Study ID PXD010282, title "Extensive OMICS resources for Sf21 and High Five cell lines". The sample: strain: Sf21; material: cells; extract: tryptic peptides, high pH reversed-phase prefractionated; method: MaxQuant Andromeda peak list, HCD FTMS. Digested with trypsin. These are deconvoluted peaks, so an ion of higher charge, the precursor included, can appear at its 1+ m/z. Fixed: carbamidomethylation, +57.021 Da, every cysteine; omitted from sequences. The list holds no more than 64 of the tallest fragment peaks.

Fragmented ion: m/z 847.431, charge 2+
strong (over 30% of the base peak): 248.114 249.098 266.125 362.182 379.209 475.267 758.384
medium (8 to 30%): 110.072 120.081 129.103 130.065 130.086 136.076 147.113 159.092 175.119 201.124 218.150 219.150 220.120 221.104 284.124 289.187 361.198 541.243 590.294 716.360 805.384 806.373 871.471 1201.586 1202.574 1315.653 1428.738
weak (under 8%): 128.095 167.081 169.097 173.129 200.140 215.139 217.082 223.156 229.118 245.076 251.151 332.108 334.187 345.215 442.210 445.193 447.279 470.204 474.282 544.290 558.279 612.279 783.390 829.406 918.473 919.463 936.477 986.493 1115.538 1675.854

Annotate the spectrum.
249.10	b2-NH3
362.18	b3-NH3
758.38	y7
475.27	y4
266.13	b2
248.11	b2-H2O
379.21	b3
284.12	int. PAD
1202.57	y11
159.09	Imm-W
110.07	Imm-H
218.15	y2
147.11	y1
129.10	y1-H2O
1315.65	y12
806.37	b7-NH3
871.47	y8
289.19	y3
361.20	b3-H2O
130.09	y1-NH3
541.24	int. PADWA
1201.59	b11-H2O
1428.74	y13
201.12	y2-NH3
590.29	y5
805.38	b7-H2O
470.20	int. PADW
251.15	int. HL
612.28	int. PADWAA
918.47	b8-H2O
986.49	y9
1115.54	y10
474.28	b4-H2O
445.19	int. LSED
936.48	b8
245.08	int. ED
229.12	int. DL
217.08	int. SE
169.10	int. PA
332.11	int. SED
200.14	y2-H2O
223.16	int. HL-CO

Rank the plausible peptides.
QHLLSEDLPADWAAK
Probability correct: 99%

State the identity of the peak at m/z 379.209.
At m/z 379.209 the ion is b3, which denotes the first 3 residues (QHL), charge 1+.

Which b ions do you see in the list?
b2, b3 and b8.

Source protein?
Protein disulfide-isomerase (SFRICE_018487, A0A2H1VU96, Spodoptera frugiperda), residues 351 to 365; the same sequence is also encoded elsewhere (other genes: 1).

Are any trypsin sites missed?
It has none.